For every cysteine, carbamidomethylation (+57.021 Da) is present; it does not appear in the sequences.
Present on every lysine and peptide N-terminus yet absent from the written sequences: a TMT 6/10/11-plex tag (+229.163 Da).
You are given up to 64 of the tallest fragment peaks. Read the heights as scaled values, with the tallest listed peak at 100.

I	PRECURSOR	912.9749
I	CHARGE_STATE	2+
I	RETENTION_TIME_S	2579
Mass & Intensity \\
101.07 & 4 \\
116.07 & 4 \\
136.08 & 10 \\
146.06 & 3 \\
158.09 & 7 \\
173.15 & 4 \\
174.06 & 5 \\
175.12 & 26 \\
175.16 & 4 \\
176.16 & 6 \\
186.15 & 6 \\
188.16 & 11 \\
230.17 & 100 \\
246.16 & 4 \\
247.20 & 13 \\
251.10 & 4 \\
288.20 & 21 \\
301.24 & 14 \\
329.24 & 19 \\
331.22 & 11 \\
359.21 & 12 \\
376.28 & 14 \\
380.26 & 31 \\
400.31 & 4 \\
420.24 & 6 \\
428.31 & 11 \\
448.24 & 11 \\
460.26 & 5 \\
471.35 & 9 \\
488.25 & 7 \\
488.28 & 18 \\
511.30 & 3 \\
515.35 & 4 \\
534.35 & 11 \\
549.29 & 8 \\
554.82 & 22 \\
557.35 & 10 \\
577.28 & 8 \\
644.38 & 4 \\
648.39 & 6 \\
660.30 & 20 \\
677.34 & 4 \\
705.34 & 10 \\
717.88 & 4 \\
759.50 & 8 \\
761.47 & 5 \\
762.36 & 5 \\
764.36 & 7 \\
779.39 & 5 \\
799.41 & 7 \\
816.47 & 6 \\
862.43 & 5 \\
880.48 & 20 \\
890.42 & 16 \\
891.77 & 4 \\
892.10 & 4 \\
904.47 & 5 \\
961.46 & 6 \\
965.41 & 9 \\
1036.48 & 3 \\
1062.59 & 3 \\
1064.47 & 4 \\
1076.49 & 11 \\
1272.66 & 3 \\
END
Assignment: EEGDSW[+31.9898]VLNGTK
Probability: 0.85
Could also be: none of these (0.15)
Modified residues: dioxidation on W6
Chemical formula: C73[13C]8H127N17[15N]2O28
Calculated monoisotopic mass: 1823.9307 Da
Mass error: +2.5 ppm
Backbone bonds with an ion: 8 of 11
From protein: Short-chain specific acyl-CoA dehydrogenase, mitochondrial (Acads, Q07417)
Precursor neutral mass: 1823.935 Da
Peak labels: y1 = 376.28, y3 = 534.35, y4 = 648.39, y5 = 761.47, b1 = 359.21, b2 = 488.25, b4 = 660.30, b6 = 965.41, b7 = 1064.47, a1 = 331.22, a2 = 460.26, a7 = 1036.48, whole tag = 230.17

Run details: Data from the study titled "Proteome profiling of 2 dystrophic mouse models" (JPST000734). The sample was prepared from Mus musculus. Recorded for this sample: strain: C57BL/6 background; material: tibialis anterior muscle; health: mixed: healthy and Duchenne muscular dystrophy models; time: 16 weeks of age; multiplexed genotypes: wild type, mdx, mdx52 (3 mice each); fraction: IEF fraction 21. enzyme=trypsin. The peptide ions were fragmented by HCD; the mass spectrometer was Q Exactive.